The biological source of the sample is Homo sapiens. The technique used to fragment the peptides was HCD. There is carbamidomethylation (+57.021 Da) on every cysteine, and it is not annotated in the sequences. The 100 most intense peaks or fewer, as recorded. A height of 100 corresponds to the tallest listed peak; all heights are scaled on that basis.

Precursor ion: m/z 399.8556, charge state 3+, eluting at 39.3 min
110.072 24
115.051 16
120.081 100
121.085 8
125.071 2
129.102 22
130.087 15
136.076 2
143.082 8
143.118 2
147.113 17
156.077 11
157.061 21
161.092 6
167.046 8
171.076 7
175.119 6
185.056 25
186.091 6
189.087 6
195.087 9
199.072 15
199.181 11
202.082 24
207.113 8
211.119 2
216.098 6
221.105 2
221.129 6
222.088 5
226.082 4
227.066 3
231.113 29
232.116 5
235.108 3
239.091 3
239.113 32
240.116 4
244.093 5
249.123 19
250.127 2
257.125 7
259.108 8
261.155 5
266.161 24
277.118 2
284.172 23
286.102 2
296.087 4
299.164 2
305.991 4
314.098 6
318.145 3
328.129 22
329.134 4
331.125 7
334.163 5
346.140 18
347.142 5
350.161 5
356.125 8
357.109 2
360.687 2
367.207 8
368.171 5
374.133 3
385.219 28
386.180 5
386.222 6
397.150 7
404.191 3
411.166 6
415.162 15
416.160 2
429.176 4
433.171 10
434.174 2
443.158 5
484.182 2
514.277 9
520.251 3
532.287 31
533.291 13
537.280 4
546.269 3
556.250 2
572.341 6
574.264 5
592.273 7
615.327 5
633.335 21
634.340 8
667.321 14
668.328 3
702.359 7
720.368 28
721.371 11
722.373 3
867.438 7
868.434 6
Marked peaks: {"147.113": "y1 +K", "284.172": "y2 +H", "385.219": "y3 +T", "532.287": "y4 +F", "633.335": "y5 +T", "720.368": "y6 +S", "360.687": "y6^2", "867.438": "y7 +F", "202.082": "b2 +SN", "331.125": "b3 +E", "129.102": "y1-18", "130.087": "y1-17", "266.161": "y2-18", "367.207": "y3-18", "514.277": "y4-18", "615.327": "y5-18", "702.359": "y6-18", "185.056": "b2-17", "314.098": "b3-17", "161.092": "int ST-28", "171.076": "int ST-18", "189.087": "int ST", "207.113": "int FS-28", "211.119": "int TH-28", "216.098": "int NE-28", "221.105": "int TH-18", "221.129": "int TF-28", "226.082": "int NE-18", "231.113": "int TF-18", "235.108": "int FS", "239.113": "int TH", "244.093": "int NE", "249.123": "int TF", "259.108": "int EF-18", "277.118": "int EF", "368.171": "int FTH-18", "386.180": "int FTH", "110.072": "imm(H)", "120.081": "imm(F)", "121.085": "imm(F) 13C", "232.116": "int TF-18 13C", "240.116": "int TH 13C", "250.127": "int TF 13C", "386.222": "y3 13C", "533.291": "y4 13C", "634.340": "y5 13C", "721.371": "y6 13C", "722.373": "y6 13C2", "868.434": "y7 13C"}
ID: SNEFSTFTHK, probability 99%
Monoisotopic mass: 1196.5462 Da | Intensity explained: 67% | Bond coverage: 8 of 9 | Protein: Transmembrane emp24 domain-containing protein 7 (TMED7, Q9Y3B3) | Species: Homo sapiens